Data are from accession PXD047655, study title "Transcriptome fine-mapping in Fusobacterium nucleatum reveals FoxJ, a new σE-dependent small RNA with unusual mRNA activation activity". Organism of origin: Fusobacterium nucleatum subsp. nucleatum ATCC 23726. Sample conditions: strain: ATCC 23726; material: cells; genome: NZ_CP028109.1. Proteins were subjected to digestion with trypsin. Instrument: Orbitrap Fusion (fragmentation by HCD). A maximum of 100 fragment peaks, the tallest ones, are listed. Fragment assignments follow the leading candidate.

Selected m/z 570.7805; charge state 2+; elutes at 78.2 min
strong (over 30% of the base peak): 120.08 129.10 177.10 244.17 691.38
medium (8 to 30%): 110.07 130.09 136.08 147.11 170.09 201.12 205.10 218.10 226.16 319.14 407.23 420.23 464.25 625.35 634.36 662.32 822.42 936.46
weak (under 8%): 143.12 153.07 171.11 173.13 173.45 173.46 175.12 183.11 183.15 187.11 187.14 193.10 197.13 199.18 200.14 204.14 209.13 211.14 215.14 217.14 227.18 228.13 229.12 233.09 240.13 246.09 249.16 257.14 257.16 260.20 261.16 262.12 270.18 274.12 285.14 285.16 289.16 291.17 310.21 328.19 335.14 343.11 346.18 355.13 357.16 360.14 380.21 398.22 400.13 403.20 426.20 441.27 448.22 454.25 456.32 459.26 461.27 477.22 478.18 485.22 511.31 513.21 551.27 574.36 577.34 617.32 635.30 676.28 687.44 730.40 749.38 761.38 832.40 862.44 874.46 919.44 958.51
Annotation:
147.11 → y1
244.17 → y2
407.23 → y3
464.25 → y4
577.34 → y5
634.36 → y6
691.38 → y7
822.42 → y8
936.46 → y9
205.10 → b2
319.14 → b3
129.10 → y1-H2O
130.09 → y1-NH3
226.16 → y2-H2O
403.20 → y8-NH3++
919.44 → y9-NH3
177.10 → a2
143.12 → internal GI-CO
171.11 → internal GI
218.10 → internal NM-CO
228.13 → internal GGI
246.09 → internal NM
262.12 → internal FN
285.16 → internal GGIG
360.14 → internal NMGG
120.08 → Imm-F
136.08 → Imm-Y
Matches:
1. GFNMGGIGYPK 99%
Mods: none | Molecular formula: C52H77N13O14S | Theoretical neutral mass: 1139.5434 Da | Mass error: +2.7 ppm | Matched intensity: 63% | Protein match: DUF1963 domain-containing protein (HMPREF0397_0534, D5RBE9) | Location: 217-227 | Species: Fusobacterium nucleatum | Measured neutral mass: 1139.546 Da | Residues the ladder does not order: G1-F2